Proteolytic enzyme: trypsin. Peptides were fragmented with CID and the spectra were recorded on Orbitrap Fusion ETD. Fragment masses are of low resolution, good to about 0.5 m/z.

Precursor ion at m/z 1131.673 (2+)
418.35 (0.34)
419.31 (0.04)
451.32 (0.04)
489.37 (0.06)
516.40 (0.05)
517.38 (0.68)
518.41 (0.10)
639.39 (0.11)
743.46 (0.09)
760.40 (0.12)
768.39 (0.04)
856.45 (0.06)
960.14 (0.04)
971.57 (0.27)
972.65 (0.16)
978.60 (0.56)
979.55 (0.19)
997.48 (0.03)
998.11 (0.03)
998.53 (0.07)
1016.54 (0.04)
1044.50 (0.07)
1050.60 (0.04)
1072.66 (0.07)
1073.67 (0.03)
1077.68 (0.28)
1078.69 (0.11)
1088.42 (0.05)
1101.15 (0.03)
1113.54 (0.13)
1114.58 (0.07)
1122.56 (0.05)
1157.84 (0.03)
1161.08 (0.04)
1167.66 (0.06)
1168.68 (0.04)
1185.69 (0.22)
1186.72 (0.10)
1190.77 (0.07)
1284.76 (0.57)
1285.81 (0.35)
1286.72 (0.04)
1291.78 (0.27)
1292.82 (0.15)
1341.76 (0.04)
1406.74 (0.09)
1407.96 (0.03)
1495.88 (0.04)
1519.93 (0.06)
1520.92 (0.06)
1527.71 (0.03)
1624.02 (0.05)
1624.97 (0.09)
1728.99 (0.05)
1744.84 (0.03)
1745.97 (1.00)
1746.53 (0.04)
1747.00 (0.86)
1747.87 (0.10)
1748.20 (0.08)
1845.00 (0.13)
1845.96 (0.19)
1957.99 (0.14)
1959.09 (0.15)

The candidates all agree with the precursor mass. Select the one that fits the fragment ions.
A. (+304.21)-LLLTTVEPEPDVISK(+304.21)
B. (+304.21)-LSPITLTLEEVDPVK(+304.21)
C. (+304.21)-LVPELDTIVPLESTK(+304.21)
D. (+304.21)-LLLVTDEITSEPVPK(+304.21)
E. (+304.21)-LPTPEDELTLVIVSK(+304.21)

Choice C ((+304.21)-LVPELDTIVPLESTK(+304.21)). Tally of matched b and y ions: 3 for A, 3 for B, 21 for C, 8 for D and 4 for E.

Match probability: 99%
Fragment ions: y13 = 1745.97, b2 = 517.38, b9 = 1284.76, y6 = 978.60, b9 iso1 = 1285.81, b1 = 418.35, y7 = 1077.68, y9 = 1291.78, b6 = 971.57, b8 = 1185.69, y6 iso1 = 979.55, b6 iso1 = 972.65, y9 iso1 = 1292.82, y14 = 1845.00, y11²⁺ = 760.40, y3 = 639.39, y7 iso1 = 1078.69, b8 iso1 = 1186.72, b2 iso1 = 518.41, y10 = 1406.74, b4 = 743.46, b7 = 1072.66, y8 = 1190.77, y11 = 1519.93, a2 = 489.37, b5 = 856.45, b8-H2O = 1167.66, y11 iso1 = 1520.92, b12 = 1624.02, y13-NH3 = 1728.99, y4 = 768.39, y1 = 451.32, b1 iso1 = 419.31, b7 iso1 = 1073.67